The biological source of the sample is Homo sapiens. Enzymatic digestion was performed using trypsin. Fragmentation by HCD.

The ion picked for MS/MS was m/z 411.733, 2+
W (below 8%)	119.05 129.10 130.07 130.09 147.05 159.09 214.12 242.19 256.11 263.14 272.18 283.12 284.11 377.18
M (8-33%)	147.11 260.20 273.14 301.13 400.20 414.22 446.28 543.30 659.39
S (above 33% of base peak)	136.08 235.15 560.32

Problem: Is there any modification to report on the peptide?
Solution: No.

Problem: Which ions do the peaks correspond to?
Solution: 147.11 is y1+ +K; 260.20 is y2+ +I; 446.28 is y3+ +W; 560.32 is y4+ +N; 659.39 is y5+ +V; 263.14 is b2+ +YV; 377.18 is b3+ +N; 129.10 is y1-H2O+; 130.09 is y1-NH3+; 242.19 is y2-H2O+; 543.30 is y4-NH3+; 235.15 is a2+; 214.12 is internal VN; 273.14 is internal NW-CO; 301.13 is internal NW; 400.20 is internal VNW; 414.22 is internal NWI; 136.08 is immonium Y; 159.09 is immonium W

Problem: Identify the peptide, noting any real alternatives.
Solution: YVNWIK
Probability: 99%

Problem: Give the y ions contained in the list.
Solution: y1, y2, y3, y4 and y5.

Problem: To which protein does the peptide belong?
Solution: Coagulation factor IX (F9, P00740), residues 450 to 455; it is shared, with other genes numbering 1.